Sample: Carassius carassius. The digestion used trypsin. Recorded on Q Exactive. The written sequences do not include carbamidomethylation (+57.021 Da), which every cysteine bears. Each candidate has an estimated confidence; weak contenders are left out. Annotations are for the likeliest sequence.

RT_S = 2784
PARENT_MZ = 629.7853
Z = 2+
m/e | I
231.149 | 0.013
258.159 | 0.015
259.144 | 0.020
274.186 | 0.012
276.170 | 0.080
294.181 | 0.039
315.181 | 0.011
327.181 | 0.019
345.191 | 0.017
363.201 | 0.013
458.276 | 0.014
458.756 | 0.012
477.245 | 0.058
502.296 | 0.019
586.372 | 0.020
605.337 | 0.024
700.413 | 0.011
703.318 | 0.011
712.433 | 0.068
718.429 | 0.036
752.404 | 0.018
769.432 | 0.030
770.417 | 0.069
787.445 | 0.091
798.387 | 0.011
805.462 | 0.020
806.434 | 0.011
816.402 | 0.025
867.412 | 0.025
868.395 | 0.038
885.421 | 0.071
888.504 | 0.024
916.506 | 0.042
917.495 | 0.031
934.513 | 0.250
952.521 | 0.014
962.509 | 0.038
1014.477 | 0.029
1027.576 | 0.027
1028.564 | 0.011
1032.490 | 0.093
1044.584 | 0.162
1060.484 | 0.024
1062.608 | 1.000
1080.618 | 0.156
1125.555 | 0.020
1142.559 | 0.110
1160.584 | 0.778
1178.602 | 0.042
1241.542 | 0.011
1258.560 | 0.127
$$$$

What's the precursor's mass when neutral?
1257.556 Da, i.e. (m/z − 1.00728) × 2.

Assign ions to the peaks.
- y2, 294.181
- y5, 703.318
- y6, 816.402
- b2, 276.170
- b6, 798.387
- y3-H3PO4, 363.201
- y4-H3PO4, 477.245
- y5-H3PO4, 605.337
- y6-H3PO4, 718.429
- y7-H3PO4, 885.421
- y8-H3PO4, 1032.490
- b2-H2O, 258.159
- b2-NH3, 259.144
- b3-H3PO4, 345.191
- b4-H3PO4, 458.276
- b5-H3PO4, 586.372
- b6-H3PO4, 700.413
- b7-H3PO4, 867.412
- b8-H3PO4, 1014.477
- p, 1258.560

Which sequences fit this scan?
KFS(ph)LKNS(ph)FK, almost certain

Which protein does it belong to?
MARCKS-related protein-like (LOC113112380, A0A6P6QKM3, Carassius auratus), residues 94 to 102; it is shared, with other genes numbering 3.

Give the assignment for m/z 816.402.
You are looking at y6 at m/z 816.402, which corresponds to the last 6 residues (LKNSFK), charge 1+.

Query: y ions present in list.
y2, y5 and y6.

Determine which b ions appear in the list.
b2 and b6.